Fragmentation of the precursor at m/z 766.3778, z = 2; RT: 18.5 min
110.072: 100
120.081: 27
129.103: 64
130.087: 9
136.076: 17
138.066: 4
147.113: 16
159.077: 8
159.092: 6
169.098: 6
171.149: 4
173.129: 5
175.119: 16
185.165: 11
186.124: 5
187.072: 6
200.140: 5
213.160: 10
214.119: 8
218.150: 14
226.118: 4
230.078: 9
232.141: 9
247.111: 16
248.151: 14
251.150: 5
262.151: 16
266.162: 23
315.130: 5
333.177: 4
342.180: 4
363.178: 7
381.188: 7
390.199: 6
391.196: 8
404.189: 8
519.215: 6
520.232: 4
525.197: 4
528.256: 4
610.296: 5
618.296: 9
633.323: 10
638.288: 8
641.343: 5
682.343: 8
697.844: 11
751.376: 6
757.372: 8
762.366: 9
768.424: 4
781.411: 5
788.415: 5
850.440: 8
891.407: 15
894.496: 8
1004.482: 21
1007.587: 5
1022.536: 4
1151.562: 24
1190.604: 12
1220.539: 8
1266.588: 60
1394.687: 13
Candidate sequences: {"HKDFLEELEESR": "90%"}
Modifications: none | Formula: C66H102N18O24 | Calculated mass: 1530.7314 Da | Share of listed intensity explained: 52% | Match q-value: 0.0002 | Source protein: Spectrin beta chain, erythrocytic (SPTB, P11277) | Taxon: Homo sapiens
Annotated peaks:
110.072 Imm-H
120.081 Imm-F
175.119 y1+
248.151 b2-H2O+
262.151 y2+
266.162 b2+
363.178 b3-H2O+
381.188 b3+
391.196 y3+
520.232 y4+
528.256 b4+
633.323 y5+
641.343 b5+
697.844 y11++
757.372 p-H2O++
762.366 y6+
891.407 y7+
1004.482 y8+
1151.562 y9+
1266.588 y10+
1394.687 y11+
Likely also present: NDASHLLVFTTDAK/2 at m/z 766.39, with y1+ 147.113, y2+ 218.150, b2+ 230.078, y3+ 333.177, b6+ 638.288, y6+ 682.343, b7+ 751.376, y7+ 781.411, b8+ 850.440, y8+ 894.496

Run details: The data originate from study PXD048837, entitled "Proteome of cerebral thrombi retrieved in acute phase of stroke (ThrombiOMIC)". The sample is from Homo sapiens. Sample details: material: cerebral thrombus; clinical group: acute ischemic stroke with large vessel occlusion; treatment: mechanical thrombectomy; extract: gel portion 130-40 kDa, in-gel tryptic digest. The protease used was trypsin. Data were collected with HCD fragmentation on Q Exactive.